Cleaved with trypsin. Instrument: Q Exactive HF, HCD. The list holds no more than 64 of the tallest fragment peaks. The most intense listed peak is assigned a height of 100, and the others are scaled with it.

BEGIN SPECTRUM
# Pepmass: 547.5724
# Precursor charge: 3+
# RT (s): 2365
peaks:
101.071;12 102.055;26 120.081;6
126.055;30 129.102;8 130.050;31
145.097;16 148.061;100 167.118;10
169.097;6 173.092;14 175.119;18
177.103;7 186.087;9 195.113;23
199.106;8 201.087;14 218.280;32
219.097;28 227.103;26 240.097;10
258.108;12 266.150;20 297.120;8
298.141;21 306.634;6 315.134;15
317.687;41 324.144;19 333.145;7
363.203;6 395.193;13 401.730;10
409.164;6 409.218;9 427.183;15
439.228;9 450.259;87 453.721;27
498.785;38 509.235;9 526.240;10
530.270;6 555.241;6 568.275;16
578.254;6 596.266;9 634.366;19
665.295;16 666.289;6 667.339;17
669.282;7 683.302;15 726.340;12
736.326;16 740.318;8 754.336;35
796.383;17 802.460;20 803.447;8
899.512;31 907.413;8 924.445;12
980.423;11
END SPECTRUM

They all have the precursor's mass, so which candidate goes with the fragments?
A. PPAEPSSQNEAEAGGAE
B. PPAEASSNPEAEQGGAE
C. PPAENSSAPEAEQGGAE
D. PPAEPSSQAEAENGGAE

The peptide is PPAENSSAPEAEQGGAE (C). A count of matched b and y ions gives 6 for A, 8 for B, 11 for C and 6 for D.

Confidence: 0.99
Ion assignments: y1 at 148.061 | b8 at 754.336 | y1-18 at 130.050 | y2 at 219.097 | imm. E at 102.055 | b2 at 195.113 | internal PAE at 298.141 | b3 at 266.150 | a6 at 568.275 | b7-18 at 665.295 | b8-18 at 736.326 | internal PEAE at 427.183 | y4-18 at 315.134 | b7 at 683.302 | y2-18 at 201.087 | b4 at 395.193 | a8 at 726.340 | imm. Q at 101.071 | y3-18 at 258.108 | b10 at 980.423 | a2 at 167.118 | b6 at 596.266 | internal GGA at 186.087 | b5 at 509.235 | y4 at 333.145 | b2-18 at 177.103 | internal PEAEQ at 555.241 | b6-18 at 578.254